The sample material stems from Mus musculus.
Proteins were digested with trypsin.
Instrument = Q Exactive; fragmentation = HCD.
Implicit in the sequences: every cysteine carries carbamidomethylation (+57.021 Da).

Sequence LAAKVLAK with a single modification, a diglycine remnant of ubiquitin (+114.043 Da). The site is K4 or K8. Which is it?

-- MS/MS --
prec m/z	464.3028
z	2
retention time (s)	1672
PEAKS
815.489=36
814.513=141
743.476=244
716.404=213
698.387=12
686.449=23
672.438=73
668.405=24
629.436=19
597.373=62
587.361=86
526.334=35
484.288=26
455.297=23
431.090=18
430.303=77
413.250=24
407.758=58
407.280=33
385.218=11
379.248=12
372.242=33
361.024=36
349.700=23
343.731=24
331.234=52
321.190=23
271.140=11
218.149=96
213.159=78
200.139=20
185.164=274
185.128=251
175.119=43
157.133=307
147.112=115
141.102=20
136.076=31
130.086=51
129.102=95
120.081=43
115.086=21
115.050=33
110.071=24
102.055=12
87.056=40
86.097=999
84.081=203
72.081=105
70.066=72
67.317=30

K4 fits y1 at 147.112, y2 at 218.149 and y4 at 430.303; the alternative, K8, fails to. The modification sits at K4, so the peptide is LAAK[GG]VLAK.

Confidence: 0.99
Assignments:
mz,ion
72.081,imm V
84.081,imm K-NH3
86.097,imm L/I
129.102,y1-H2O
130.086,y1-NH3
147.112,y1
157.133,a2
185.128,b2
185.164,internal VL-CO
200.139,y2-H2O
213.159,internal VL
218.149,y2
331.234,y3
372.242,y6^2+
385.218,internal AAK[GG]
407.758,y7^2+
413.250,internal AK[GG]V
430.303,y4
455.297,p-H2O^2+
484.288,internal AAK[GG]V
526.334,internal AK[GG]VL
597.373,b5
672.438,y5
743.476,y6
814.513,y7